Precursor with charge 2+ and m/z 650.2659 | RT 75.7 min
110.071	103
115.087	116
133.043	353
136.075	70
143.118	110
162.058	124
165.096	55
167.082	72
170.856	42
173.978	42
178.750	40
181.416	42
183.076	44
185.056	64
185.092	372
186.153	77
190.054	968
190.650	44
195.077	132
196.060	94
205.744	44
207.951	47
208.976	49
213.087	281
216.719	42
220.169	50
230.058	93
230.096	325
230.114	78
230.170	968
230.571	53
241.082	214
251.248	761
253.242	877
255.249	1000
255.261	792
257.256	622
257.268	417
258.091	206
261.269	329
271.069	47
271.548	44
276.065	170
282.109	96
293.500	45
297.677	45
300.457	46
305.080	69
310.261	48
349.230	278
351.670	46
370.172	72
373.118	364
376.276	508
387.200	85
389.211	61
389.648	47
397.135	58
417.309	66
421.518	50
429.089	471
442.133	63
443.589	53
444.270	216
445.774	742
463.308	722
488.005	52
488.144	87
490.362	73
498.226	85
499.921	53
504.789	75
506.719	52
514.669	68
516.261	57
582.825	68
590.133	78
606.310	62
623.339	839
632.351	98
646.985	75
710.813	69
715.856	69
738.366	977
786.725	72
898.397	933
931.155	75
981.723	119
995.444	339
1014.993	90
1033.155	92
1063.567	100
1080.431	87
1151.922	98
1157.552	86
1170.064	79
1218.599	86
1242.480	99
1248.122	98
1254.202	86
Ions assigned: {"376.276": "y1 +K(tmt)", "463.308": "y2 +S", "623.339": "y3 +C(cam)", "738.366": "y4 +D", "898.397": "y5 +C(cam)", "995.444": "y6 +P", "498.226": "y6^2", "190.054": "b1 +(ac)-M(ox)", "305.080": "b2 +D", "606.310": "y3-NH3", "241.082": "b2-CH4SO", "162.058": "a1", "373.118": "int(DPC(cam))", "488.144": "int(DPC(cam)D)", "133.043": "immonium C(cam)", "230.170": "whole tag"}
Putative IDs:
- (ac)-M(ox)DPC(cam)DC(cam)SK(tmt) [99%]
Calculated mass: 1298.5144 Da
Matched intensity: 38%
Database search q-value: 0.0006
Protein match: Metallothionein (A0A3Q2FS41)
Position in protein: 1-8
Measured neutral mass: 1298.517 Da
Stretches of unproven order: none

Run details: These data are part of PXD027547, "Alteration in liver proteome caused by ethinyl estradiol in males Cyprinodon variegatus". In terms of species, the sample is from Cyprinodon variegatus. Conditions of this sample: run type: fraction series; material: liver; sex: male; TMT mix: 5 ethinyl estradiol 100 ng/L pools and 5 solvent control (DMSO) pools; time: 7 days exposure. The digestion used trypsin. Mass spectrometer used: LTQ Orbitrap Elite.